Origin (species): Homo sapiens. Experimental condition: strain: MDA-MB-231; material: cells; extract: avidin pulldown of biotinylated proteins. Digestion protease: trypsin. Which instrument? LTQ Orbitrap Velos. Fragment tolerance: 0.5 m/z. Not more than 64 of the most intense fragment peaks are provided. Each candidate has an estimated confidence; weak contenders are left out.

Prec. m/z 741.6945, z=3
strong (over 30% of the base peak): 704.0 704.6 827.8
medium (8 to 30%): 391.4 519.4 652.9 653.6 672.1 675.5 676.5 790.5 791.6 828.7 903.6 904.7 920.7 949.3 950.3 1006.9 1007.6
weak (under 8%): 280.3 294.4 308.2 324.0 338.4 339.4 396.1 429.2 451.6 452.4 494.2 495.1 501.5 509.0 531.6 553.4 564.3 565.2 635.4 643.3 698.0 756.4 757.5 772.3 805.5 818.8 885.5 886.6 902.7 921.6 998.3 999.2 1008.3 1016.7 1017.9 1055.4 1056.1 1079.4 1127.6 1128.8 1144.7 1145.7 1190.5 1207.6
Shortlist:
- NPN[+0.9840]GWWYC[+57.0215]QILDGVKPFK: more likely than not
Ion assignments: 391.4 y3, 509.0 y9++, 519.4 y4, 652.9 y11++, 675.5 y6, 676.5 y6 13C, 704.0 y17+++, 756.4 b6, 757.5 b6 13C, 790.5 y7, 791.6 y7 13C, 827.8 y13++, 886.6 y8-NH3, 903.6 y8, 904.7 y8 13C, 920.7 y14++, 949.3 y15++, 1006.9 y16++, 1016.7 y9, 1079.4 b8, 1144.7 y10, 1145.7 y10 13C, 1190.5 b9-NH3, 1207.6 b9